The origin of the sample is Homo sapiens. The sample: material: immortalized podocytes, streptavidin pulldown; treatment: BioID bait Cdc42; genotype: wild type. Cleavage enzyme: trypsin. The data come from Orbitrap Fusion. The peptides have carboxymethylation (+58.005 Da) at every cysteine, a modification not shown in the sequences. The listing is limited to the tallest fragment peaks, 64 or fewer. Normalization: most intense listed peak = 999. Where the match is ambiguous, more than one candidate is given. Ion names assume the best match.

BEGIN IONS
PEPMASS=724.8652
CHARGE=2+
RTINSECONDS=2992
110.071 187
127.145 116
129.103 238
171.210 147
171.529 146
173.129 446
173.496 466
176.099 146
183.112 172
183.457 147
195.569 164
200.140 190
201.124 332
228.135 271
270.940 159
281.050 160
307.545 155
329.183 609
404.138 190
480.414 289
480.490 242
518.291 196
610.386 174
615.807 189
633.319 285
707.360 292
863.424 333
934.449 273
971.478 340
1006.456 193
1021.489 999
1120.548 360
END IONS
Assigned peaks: 518.291 y5; 633.319 y6; 863.424 y8; 934.449 y9; 1021.489 y10; 1120.548 y11; 201.124 b2; 329.183 b3; 129.103 y1-H2O; 615.807 y12-H2O^2; 183.112 b2-H2O; 173.129 a2; 200.140 int VQ-CO; 228.135 int VQ
Sequence: TVQVSATEDGNVTK
ID confidence: 99%
Not ruled out: n/a
Elemental formula: C59H101N17O25
Error: +0.3 ppm
Bonds covered: 7 of 13
Protein: Gasdermin-E (GSDME, O60443)
Residues: 190-203
Organism: Homo sapiens
Observed mass: 1447.716 Da
Residues whose order the peaks leave open: T1-V2, T7-E8, G10-K14